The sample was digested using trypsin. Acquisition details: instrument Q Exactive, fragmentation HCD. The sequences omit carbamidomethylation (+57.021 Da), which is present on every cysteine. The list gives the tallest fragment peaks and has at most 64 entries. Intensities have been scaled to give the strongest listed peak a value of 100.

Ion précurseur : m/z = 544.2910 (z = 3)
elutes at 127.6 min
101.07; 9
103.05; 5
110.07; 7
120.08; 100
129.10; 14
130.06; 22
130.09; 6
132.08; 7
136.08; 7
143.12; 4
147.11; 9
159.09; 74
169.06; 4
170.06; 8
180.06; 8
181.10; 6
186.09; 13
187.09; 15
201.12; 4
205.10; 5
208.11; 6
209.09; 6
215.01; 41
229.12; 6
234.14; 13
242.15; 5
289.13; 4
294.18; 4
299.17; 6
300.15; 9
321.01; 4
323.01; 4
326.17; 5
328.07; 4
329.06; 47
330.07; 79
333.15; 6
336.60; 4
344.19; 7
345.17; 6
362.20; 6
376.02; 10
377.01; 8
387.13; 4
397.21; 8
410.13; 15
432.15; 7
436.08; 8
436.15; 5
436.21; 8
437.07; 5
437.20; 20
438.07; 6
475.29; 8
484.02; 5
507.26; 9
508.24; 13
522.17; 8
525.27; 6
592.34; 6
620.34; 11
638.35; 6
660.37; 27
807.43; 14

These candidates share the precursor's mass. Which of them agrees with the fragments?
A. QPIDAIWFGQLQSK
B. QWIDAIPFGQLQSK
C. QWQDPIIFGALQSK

A; QPIDAIWFGQLQSK.

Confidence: 99%
Peak labels:
m/z 120.08: Imm-F
m/z 159.09: Imm-W
m/z 660.37: y6
m/z 437.20: b4-NH3
m/z 807.43: y7
m/z 129.10: y1-H2O
m/z 186.09: internal-GQ
m/z 234.14: y2
m/z 508.24: b5-NH3
m/z 620.34: b6-H2O
m/z 507.26: b5-H2O
m/z 101.07: a1
m/z 147.11: y1
m/z 300.15: internal-IDA
m/z 475.29: y4
m/z 397.21: internal-PIDA
m/z 436.21: b4-H2O
m/z 344.19: y3-H2O
m/z 362.20: y3
m/z 299.17: internal-GQL
m/z 345.17: y3-NH3
m/z 525.27: b5
m/z 130.09: y1-NH3
m/z 208.11: b2-H2O
m/z 209.09: b2-NH3
m/z 229.12: internal-ID
m/z 638.35: b6
m/z 333.15: internal-FGQ
m/z 205.10: internal-FG
m/z 242.15: internal-QL
m/z 326.17: internal-PID
m/z 201.12: internal-ID-CO